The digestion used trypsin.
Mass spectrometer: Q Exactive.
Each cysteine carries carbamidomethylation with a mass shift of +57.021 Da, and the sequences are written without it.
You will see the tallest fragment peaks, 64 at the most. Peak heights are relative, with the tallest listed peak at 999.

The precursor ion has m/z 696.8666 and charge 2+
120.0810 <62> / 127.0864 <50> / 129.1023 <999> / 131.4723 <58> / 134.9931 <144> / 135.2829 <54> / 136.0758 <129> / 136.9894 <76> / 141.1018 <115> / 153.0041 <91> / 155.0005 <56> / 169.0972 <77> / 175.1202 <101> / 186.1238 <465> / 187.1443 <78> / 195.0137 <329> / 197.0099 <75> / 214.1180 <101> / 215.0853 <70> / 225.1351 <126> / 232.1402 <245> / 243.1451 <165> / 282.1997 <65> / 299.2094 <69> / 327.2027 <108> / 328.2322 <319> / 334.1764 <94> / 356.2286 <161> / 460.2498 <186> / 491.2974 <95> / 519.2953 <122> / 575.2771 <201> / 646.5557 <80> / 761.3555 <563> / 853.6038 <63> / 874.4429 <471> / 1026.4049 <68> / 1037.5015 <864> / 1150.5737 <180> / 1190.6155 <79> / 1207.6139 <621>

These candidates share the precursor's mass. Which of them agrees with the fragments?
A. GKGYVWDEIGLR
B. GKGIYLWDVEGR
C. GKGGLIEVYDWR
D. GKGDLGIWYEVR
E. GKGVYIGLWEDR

B.

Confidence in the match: firm, 99%
Labelled peaks: {"immonium Y": 136.0758, "b2-NH3": 169.0972, "y1": 175.1202, "b2": 186.1238, "b3-H2O": 225.1351, "y2": 232.1402, "b3": 243.1451, "internal-KGI": 299.2094, "a4": 328.2322, "internal-GIY": 334.1764, "b4": 356.2286, "y4": 460.2498, "a5": 491.2974, "b5": 519.2953, "y5": 575.2771, "y6": 761.3555, "y7": 874.4429, "y8": 1037.5015, "y9": 1150.5737, "y10": 1207.6139}